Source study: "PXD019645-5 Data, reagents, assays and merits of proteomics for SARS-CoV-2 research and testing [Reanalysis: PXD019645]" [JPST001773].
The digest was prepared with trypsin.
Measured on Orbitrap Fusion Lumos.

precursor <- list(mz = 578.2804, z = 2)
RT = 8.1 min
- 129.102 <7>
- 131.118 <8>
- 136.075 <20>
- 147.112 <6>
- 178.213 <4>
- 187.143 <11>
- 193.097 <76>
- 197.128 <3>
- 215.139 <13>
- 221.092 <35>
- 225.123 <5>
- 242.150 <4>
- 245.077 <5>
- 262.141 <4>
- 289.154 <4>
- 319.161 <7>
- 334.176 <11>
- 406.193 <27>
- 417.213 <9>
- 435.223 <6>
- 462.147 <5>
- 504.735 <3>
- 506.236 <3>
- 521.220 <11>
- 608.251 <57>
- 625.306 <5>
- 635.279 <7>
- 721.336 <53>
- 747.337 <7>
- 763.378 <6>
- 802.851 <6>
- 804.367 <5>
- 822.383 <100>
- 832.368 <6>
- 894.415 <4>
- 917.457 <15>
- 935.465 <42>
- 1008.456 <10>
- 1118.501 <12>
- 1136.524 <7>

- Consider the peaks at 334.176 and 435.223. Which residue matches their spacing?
  The spacing of 101.047 matches threonine (T), whose residue mass is 101.048.

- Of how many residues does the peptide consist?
  Residue count: 11.

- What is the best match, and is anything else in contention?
  1. GYLTLSDSGDK: 99%

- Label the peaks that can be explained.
  129.102 is y1-H2O, 136.075 is Y immonium, 147.112 is y1, 187.143 is internal LT-CO, 193.097 is a2, 197.128 is internal LT-H2O, 215.139 is internal LT, 221.092 is b2, 262.141 is y2, 319.161 is y3, 334.176 is b3, 406.193 is y4, 417.213 is b4-H2O, 435.223 is b4, 521.220 is y5, 608.251 is y6, 721.336 is y7, 804.367 is y8-H2O, 822.383 is y8, 894.415 is b9, 917.457 is y9-H2O, 935.465 is y9